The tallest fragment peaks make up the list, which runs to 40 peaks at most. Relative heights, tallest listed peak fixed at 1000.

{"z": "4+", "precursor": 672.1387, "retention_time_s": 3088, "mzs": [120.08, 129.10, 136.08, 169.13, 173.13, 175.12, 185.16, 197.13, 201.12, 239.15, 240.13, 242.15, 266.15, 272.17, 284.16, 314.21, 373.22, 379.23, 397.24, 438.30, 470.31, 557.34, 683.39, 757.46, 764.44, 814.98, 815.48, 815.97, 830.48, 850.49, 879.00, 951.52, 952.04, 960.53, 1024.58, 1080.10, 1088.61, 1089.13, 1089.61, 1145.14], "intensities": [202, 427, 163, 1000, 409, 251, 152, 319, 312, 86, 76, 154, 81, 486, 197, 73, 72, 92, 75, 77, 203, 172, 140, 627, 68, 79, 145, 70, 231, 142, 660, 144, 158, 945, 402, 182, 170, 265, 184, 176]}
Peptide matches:
#1 PVSIIQKYGADALRLYLINSPVVR (0.99)
PTMs: none
Source protein: Isoleucine--tRNA ligase, cytoplasmic (IARS1, P41252)
Residues: 611-634
Protein's organism: Homo sapiens
Annotated peaks: y1 175.12; y4 470.31; y5 557.34; y13^2+ 757.46; y14^2+ 814.98; y15^2+ 850.49; y16^2+ 879.00; y17^2+ 960.53; y18^2+ 1024.58; y18^3+ 683.39; y19^2+ 1088.61; y20^2+ 1145.14; y22^3+ 830.48; b2 197.13; b3 284.16; b4 397.24; y17-18^2+ 951.52; y19-17^2+ 1080.10; b3-18 266.15; b4-18 379.23; a2 169.13; int SI-28 173.13; int SI 201.12; int IQ 242.15; int SII 314.21; imm. Y 136.08; y14^2+ isotope 815.48

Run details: The specimen is from Homo sapiens. The spectra were recorded with HCD fragmentation.